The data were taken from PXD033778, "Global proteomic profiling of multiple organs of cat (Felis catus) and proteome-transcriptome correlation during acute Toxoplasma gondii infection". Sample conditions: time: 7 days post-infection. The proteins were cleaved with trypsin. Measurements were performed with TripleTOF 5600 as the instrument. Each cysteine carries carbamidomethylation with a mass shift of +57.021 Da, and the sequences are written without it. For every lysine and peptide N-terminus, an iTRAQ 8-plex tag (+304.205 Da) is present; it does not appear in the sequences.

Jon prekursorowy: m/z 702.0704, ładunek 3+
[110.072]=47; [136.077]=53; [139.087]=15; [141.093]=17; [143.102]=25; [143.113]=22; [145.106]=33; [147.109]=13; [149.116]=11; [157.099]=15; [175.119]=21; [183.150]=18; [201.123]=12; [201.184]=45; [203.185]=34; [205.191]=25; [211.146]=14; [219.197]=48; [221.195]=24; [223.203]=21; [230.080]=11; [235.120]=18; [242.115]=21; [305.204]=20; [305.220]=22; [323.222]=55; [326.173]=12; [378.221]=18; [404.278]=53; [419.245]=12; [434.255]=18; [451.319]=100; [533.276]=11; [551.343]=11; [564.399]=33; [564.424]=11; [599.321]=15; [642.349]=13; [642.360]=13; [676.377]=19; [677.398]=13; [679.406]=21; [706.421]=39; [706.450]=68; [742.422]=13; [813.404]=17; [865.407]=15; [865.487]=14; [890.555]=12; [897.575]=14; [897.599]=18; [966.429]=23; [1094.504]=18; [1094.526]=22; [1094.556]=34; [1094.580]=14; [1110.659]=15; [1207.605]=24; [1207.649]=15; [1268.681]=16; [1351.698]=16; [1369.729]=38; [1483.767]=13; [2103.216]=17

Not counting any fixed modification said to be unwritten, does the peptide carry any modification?
No.

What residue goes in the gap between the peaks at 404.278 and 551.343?
Taking the difference yields 147.065, in agreement with phenylalanine (F), residue mass 147.068.

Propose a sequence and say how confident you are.
VFQADNDLPVHLK
Estimated confidence: very high
Lower-ranked matches: none

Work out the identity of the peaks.
imm(H): 110.072
b1: 404.278
y1: 451.319
b2: 551.343
y2: 564.399
b3: 679.406
b5: 865.487
y5: 897.575
b7: 1094.556
b8: 1207.605

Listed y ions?
y1, y2 and y5.

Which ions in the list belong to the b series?
b1, b2, b3, b5, b7 and b8.